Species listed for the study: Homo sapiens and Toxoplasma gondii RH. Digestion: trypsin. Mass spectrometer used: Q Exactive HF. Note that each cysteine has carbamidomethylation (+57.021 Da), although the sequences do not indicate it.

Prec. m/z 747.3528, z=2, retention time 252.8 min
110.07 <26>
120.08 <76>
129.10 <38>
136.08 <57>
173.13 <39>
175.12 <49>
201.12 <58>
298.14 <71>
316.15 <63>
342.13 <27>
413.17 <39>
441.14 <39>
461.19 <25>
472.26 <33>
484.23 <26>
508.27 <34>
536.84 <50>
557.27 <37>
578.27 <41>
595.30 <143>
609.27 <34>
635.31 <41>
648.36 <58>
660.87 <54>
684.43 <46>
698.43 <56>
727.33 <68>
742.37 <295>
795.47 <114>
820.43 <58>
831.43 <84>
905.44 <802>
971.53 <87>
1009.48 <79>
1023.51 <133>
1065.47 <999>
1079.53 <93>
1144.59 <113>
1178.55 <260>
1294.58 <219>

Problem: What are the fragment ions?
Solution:
175.12: y1
595.30: y4
905.44: y6
1065.47: y7
1178.55: y8
201.12: b2
316.15: b3
298.14: b3-H2O
173.13: a2
120.08: immonium F
136.08: immonium Y

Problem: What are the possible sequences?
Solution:
* LSDLCYFFCLR | 0.99

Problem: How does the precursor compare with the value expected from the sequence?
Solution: Error in ppm: +4.5 (calculated m/z 747.3494).

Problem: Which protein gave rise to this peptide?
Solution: RING-type E3 ubiquitin transferase (BN1205_079755, V5BD48, Toxoplasma gondii), residues 404 to 414.

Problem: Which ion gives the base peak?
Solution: For m/z 1065.47, the assignment is y7: the last 7 residues (CYFFCLR), charge 1+.

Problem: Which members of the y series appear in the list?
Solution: y1, y4, y6, y7 and y8.